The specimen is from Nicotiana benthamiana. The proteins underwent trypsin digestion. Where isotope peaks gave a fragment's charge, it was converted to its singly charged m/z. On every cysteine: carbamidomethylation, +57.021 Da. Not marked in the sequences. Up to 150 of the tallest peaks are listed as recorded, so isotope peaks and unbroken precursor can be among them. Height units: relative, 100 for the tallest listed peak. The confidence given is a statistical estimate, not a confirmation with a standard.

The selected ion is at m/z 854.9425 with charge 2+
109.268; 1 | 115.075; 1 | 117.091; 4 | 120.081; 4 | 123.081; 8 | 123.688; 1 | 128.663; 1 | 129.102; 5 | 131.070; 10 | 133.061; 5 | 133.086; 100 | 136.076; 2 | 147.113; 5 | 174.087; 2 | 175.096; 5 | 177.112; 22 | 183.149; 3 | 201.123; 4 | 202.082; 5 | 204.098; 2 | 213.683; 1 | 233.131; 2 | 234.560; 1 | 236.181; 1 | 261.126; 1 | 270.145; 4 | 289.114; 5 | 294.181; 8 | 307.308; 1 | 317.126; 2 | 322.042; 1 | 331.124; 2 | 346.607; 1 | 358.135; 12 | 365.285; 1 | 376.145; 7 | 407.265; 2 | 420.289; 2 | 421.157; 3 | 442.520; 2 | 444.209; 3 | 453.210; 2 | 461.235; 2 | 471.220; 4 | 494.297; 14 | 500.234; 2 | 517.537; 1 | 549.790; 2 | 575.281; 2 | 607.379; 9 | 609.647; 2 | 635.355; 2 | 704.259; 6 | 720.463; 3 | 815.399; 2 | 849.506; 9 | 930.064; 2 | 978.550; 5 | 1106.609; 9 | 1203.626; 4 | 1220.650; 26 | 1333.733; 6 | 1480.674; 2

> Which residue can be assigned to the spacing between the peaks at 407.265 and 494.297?
Observed difference: 87.032. Matching residue: serine (S). Residue mass: 87.032.

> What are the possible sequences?
- SSNSLNQEEIISLFK (0.99)

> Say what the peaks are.
  120.081 imm. F
  129.102 y(1)-H2O
  147.113 y(1)
  289.114 b(3)
  294.181 y(2)
  358.135 b(4)-H2O
  376.145 b(4)
  407.265 y(3)
  471.220 b(5)-H2O
  494.297 y(4)
  500.234 internal QEEI
  607.379 y(5)
  720.463 y(6)
  849.506 y(7)
  978.550 y(8)
  1106.609 y(9)
  1203.626 y(10)-NH3
  1220.650 y(10)
  1333.733 y(11)

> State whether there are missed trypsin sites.
No, none.

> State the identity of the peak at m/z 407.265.
The signal at m/z 407.265 corresponds to y(3), namely the last 3 residues (LFK), charge 1+.

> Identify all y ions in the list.
y1, y2, y3, y4, y5, y6, y7, y8, y9, y10 and y11.

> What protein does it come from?
Rho-N domain-containing protein 1, chloroplastic (LOC104226039, A0A1U7WPP4, Nicotiana sylvestris), residues 92 to 106 (shared; other genes: 2).